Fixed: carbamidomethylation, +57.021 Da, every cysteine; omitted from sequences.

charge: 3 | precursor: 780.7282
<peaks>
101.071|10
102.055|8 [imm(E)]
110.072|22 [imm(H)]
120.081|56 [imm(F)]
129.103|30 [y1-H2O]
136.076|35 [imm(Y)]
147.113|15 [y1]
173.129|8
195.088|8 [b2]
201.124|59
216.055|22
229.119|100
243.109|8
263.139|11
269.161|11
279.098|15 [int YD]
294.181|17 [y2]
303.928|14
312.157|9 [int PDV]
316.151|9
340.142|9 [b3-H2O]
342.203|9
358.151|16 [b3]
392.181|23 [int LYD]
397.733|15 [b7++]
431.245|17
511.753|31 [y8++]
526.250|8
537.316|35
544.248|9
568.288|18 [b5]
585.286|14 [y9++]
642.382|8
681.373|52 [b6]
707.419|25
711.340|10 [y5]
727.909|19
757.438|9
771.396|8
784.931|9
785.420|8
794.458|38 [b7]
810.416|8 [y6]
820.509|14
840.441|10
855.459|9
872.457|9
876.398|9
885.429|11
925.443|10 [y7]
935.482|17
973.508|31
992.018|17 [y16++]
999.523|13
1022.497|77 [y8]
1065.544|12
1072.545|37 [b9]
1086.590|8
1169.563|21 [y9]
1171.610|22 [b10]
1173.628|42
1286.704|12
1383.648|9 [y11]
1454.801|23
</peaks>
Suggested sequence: HGYPLILYDVFPDVCKEFK (confidence 99%)
Modified residues: only the fixed ones; Theoretical neutral mass: 2339.1660 Da; Precursor error: -1.4 ppm; Explained intensity: 50%; Cleavages seen: 14 of 18; Protein's organism: Mus musculus; Residues the ladder does not order: H1-G2, P4-L5, C15-E17

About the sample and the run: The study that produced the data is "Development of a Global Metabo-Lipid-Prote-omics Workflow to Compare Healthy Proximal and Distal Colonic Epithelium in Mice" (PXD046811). In terms of species, the sample is from Mus musculus. The sample: genotype: wild type; health: healthy. The protein sample was treated with trypsin for digestion. Fragmentation by HCD; spectra measured on Q Exactive HF-X.